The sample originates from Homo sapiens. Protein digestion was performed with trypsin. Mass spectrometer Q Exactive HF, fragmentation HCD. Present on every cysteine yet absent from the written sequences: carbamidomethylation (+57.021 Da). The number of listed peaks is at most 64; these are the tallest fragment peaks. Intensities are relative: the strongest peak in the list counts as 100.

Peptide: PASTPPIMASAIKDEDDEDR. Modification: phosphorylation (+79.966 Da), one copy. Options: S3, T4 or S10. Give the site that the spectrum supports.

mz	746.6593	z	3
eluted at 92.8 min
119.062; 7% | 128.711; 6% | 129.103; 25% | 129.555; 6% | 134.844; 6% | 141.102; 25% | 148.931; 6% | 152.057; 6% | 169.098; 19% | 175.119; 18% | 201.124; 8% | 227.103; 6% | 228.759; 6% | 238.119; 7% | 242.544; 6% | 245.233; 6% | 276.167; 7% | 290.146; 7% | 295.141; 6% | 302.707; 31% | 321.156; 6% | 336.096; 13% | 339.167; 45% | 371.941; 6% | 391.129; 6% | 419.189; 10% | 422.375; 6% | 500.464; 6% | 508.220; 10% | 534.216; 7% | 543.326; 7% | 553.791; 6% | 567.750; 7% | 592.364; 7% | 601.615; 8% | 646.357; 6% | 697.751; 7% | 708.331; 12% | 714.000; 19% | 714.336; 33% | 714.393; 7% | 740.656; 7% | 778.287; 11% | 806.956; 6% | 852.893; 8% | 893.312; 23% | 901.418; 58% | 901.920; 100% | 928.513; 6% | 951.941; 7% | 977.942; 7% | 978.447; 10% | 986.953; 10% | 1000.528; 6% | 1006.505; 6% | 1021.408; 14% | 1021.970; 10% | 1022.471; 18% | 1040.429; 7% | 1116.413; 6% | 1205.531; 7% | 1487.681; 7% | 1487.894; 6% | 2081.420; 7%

The observation of b3 at 336.096 and y17(2+) at 951.941 is consistent with S3 and inconsistent with T4. The ions b3 at 336.096, y16(2+) at 901.418 and y17(2+) at 951.941 fit S3 and not S10. Position of the modification: S3. Written out: PAS[Phospho]TPPIMASAIKDEDDEDR.

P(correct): 95%
Annotated peaks: y16(2+) iso1 at 901.920, y16(2+) at 901.418, b4-98 at 339.167, precursor-98(3+) iso1 at 714.336, a2 at 141.102, y7 at 893.312, b2 at 169.098, precursor-98(3+) at 714.000, y1 at 175.119, y19-98(2+) iso1 at 1022.471, y8 at 1021.408, b3 at 336.096, y6 at 778.287, y3 at 419.189, y19-98(2+) at 1021.970, y2 at 290.146, y9(2+) at 567.750, y4 at 534.216, b3-98 at 238.119, y10 at 1205.531, precursor-18(3+) at 740.656, y17(2+) at 951.941, b11-98 at 1006.505, b7-98 at 646.357